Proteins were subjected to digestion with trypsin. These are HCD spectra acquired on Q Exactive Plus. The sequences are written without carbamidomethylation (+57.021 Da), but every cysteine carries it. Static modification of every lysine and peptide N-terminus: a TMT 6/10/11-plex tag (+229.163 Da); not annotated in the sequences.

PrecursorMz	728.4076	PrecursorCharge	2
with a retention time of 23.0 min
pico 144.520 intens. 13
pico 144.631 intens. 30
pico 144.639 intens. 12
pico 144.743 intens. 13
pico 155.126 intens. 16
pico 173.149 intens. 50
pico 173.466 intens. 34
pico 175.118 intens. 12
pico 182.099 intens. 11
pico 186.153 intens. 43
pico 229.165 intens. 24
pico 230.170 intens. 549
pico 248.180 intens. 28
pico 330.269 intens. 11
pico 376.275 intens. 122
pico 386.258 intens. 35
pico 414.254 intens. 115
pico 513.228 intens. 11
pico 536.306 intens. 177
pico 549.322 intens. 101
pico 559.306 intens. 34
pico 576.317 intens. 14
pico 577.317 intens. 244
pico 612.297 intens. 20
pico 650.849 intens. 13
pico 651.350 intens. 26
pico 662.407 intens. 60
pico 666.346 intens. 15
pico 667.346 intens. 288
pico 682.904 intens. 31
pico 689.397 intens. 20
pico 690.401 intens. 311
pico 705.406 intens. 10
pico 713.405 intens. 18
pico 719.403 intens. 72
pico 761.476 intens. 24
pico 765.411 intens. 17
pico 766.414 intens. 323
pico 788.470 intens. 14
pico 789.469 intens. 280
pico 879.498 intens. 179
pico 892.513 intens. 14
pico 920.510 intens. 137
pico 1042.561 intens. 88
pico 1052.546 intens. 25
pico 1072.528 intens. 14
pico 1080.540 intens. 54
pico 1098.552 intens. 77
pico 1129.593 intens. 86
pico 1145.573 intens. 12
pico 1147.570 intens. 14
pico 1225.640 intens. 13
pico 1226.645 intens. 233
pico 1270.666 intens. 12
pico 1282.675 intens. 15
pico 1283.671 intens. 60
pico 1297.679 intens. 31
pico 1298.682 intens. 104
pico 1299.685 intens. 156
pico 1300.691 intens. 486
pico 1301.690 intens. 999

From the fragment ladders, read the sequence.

For the precursor at m/z 728.4076 in charge state 2+, the neutral mass is 1454.801 Da.

Reading the y ions from the C-terminus, with water plus a proton (19.018) as the start:
y1 376.275: +357.257 = K(+229.16)
y2 536.306: +160.031 = C(+57.02)
y3 667.346: +131.040 = M
y4 766.414: +99.068 = V
y5 879.498: +113.084 = L/I
y6 1042.561: +163.063 = Y
y7 1129.593: +87.032 = S
Difference between MH+ and the last y ion: 326.21 = P with the terminal +229.16

b ions: N-terminus first, starting mass one proton (1.007):
b2 414.254: +413.247 = perhaps P + S, after taking off the terminal +229.16 (order unknown)
b3 577.317: +163.063 = Y
b4 690.401: +113.084 = L/I
b5 789.469: +99.068 = V
b6 920.510: +131.041 = M
b7 1080.540: +160.030 = C(+57.02)
Last b ion to whole peptide (MH+, less water): 357.26 = K(+229.16)

The peptide PSYIVMCK is the match, with a theoretical mass of 1454.803 Da. The mass differences alone cannot distinguish L from I.

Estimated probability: 99%
Peak identities:
mz,ion
230.170,cleaved tag
376.275,y1+
386.258,a2+
414.254,b2+
536.306,y2+
549.322,a3+
559.306,b3-H2O+
577.317,b3+
662.407,a4+
667.346,y3+
690.401,b4+
719.403,parent-H2O++
761.476,a5+
766.414,y4+
789.469,b5+
879.498,y5+
892.513,a6+
920.510,b6+
1042.561,y6+
1052.546,a7+
1080.540,b7+
1129.593,y7+